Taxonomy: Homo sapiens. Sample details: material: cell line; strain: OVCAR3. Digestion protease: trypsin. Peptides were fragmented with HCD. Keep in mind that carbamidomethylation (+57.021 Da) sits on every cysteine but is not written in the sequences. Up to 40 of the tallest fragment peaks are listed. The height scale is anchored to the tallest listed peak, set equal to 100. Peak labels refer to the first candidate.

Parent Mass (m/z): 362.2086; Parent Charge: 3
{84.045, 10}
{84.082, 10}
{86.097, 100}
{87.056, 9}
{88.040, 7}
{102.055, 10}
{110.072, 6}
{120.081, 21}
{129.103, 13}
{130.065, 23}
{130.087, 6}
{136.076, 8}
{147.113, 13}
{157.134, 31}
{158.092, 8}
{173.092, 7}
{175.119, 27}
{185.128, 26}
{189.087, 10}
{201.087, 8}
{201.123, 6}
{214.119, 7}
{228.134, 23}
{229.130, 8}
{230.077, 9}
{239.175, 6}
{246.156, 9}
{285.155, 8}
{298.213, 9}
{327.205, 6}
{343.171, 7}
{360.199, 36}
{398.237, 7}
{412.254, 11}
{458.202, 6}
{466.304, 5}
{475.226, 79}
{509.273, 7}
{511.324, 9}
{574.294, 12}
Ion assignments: 86.097 is Imm-L/I, 87.056 is Imm-N, 88.040 is Imm-D, 157.134 is a2, 158.092 is y1-17, 175.119 is y1, 185.128 is b2, 214.119 is NV internal, 228.134 is LN internal, 229.130 is y2-17, 230.077 is DN internal, 246.156 is y2, 298.213 is b3, 327.205 is LNV internal, 343.171 is y3-17, 360.199 is y3, 412.254 is b4, 458.202 is y4-17, 475.226 is y4, 511.324 is b5, 574.294 is y5
What it could be: {"ALLNVVDNAR": "high, 99%"}
Modifications: none
Explained intensity: 70%
Protein: 5'-3' exonuclease PLD3 (PLD3, Q8IV08)
Residues: 310-319
Species: Homo sapiens
Precursor neutral mass: 1083.604 Da
Order not fixed by the main ion series: A1-L2